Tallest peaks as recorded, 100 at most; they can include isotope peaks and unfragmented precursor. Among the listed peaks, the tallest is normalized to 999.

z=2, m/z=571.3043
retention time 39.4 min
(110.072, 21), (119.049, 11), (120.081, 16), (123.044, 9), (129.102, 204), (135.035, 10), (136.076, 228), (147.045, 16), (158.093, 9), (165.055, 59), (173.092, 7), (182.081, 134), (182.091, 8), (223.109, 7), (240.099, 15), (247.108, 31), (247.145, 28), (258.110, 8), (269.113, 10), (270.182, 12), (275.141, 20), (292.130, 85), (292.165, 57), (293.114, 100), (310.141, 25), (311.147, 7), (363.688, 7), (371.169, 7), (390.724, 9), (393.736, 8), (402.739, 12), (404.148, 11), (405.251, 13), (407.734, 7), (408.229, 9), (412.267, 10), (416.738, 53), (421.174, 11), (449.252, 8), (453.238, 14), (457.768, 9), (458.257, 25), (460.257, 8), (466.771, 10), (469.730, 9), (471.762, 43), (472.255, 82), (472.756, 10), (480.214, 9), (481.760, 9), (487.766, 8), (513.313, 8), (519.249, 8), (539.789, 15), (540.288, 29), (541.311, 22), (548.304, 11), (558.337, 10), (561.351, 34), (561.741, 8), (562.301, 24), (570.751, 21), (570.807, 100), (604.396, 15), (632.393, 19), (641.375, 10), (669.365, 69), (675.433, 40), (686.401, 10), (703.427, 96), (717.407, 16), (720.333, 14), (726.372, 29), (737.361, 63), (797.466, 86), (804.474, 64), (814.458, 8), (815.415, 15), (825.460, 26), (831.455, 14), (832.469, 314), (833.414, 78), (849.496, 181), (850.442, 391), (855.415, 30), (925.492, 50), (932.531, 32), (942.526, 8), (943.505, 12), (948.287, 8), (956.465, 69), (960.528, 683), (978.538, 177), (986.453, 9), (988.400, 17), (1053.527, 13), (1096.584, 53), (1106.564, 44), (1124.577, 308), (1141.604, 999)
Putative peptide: YKLRAAEQY (prob. 0.99)
PTMs: none | Formula: C52H80N14O15 | Monoisotopic mass: 1140.5928 Da | Share of listed intensity explained: 68% | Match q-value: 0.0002 | From protein: Fatty acid synthase (FASN, P49327) | Position in protein: 2425-2433 | Taxon: Homo sapiens | Observed mass: 1140.594 Da | Residues whose order the peaks leave open: none
Fragment annotation: 136.076 imm. Y, 182.081 y1, 240.099 int EQ-H2O, 258.110 int EQ, 275.141 b2-NH3, 292.130 y2-H2O, 292.165 b2, 293.114 y2-NH3, 310.141 y2, 311.147 y2 13C, 405.251 b3, 407.734 b7-H2O²⁺, 408.229 b7-NH3²⁺, 412.267 int LRAA, 416.738 b7²⁺, 421.174 y3-H2O, 471.762 b8-H2O²⁺, 472.255 b8-NH3²⁺, 472.756 b8-NH3²⁺ 13C, 561.351 b4, 562.301 p-H2O²⁺, 604.396 a5, 632.393 b5, 675.433 a6, 686.401 b6-NH3, 703.427 b6, 720.333 y6-NH3, 737.361 y6, 804.474 a7, 814.458 b7-H2O, 832.469 b7, 833.414 y7-NH3, 850.442 y7, 932.531 a8, 942.526 b8-H2O, 943.505 b8-NH3, 960.528 b8, 978.538 y8, 1141.604 p

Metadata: The analysed material came from Homo sapiens. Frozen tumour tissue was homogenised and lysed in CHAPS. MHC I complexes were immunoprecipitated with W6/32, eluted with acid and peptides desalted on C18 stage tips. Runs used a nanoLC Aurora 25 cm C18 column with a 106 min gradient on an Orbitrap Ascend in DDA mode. Conditions of this sample: material: primary tumor tissue (colon); clinical group: colorectal adenocarcinoma; extract: HLA class I peptides (W6/32 immunoprecipitation). No protease was added before measurement. Spectra were acquired on Orbitrap Ascend.